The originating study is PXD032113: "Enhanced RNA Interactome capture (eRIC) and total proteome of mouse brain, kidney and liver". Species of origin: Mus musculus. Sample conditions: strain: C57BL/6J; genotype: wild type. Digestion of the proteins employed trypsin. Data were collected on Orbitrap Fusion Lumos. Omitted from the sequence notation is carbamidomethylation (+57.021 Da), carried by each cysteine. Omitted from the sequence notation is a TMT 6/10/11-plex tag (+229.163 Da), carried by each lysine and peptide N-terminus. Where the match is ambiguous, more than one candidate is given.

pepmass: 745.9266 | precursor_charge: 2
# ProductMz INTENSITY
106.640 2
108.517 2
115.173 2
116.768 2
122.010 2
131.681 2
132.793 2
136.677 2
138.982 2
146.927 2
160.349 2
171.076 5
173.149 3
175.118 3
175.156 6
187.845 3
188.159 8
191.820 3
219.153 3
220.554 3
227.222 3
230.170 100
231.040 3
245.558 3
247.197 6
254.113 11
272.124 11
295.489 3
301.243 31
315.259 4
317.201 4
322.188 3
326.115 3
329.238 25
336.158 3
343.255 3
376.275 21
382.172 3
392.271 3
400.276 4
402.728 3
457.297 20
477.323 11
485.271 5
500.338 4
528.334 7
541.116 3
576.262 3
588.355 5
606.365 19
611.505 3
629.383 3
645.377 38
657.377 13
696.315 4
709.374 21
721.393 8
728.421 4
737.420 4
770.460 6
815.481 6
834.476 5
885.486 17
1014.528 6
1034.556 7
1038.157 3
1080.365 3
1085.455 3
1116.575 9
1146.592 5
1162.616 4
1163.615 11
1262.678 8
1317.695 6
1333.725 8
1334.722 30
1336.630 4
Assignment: VQAELDETK
Est. probability: 99%
Modifications: only the fixed ones
Theoretical neutral mass: 1489.8394 Da
Precursor mass error: -0.5 ppm
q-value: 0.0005
Protein's organism: Mus musculus
Matched peaks:
- 230.170: intact tag
- 301.243: a1
- 329.238: b1
- 376.275: y1
- 457.297: b2
- 606.365: y3
- 885.486: b6
- 657.377: b4
- 477.323: y2
- 721.393: y4
- 528.334: b3
- 1034.556: y7
- 770.460: b5
- 1014.528: b7
- 834.476: y5
- 588.355: y3-H2O
- 500.338: a3
- 1162.616: y8
- 737.420: p-NH3^2
- 629.383: a4